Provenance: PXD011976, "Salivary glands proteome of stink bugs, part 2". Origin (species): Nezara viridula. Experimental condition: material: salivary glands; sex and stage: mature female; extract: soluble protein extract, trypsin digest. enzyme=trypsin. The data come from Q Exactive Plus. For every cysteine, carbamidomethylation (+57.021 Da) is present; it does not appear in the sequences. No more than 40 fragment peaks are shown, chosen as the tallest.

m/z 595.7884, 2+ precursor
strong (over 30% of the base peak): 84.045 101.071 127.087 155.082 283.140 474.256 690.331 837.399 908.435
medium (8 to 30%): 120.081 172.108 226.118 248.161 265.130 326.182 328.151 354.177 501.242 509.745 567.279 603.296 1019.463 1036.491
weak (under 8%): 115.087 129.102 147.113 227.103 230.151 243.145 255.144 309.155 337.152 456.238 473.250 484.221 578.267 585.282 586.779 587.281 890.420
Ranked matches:
1) GPQAFSEPETK - 99%
Calculated monoisotopic mass: 1189.5615 Da
Precursor error: +0.6 ppm
Explained intensity: 96%
Bond coverage: 9 of 10
Measured neutral mass: 1189.562 Da
Matched peaks:
m/z 84.045: immonium E-H2O
m/z 101.071: immonium Q
m/z 120.081: immonium F
m/z 127.087: a2
m/z 129.102: y1-H2O
m/z 147.113: y1
m/z 155.082: b2
m/z 226.118: internal PQ
m/z 227.103: internal EP
m/z 230.151: y2-H2O
m/z 248.161: y2
m/z 255.144: a3
m/z 265.130: b3-H2O
m/z 283.140: b3
m/z 326.182: a4
m/z 328.151: internal PET
m/z 337.152: b4-NH3
m/z 354.177: b4
m/z 473.250: a5
m/z 474.256: y4
m/z 484.221: b5-NH3
m/z 501.242: b5
m/z 509.745: y9-H2O^2
m/z 567.279: y10^2
m/z 585.282: y5-H2O
m/z 586.779: precursor-H2O^2
m/z 587.281: precursor-NH3^2
m/z 603.296: y5
m/z 690.331: y6
m/z 837.399: y7
m/z 890.420: y8-H2O
m/z 908.435: y8
m/z 1019.463: y9-NH3
m/z 1036.491: y9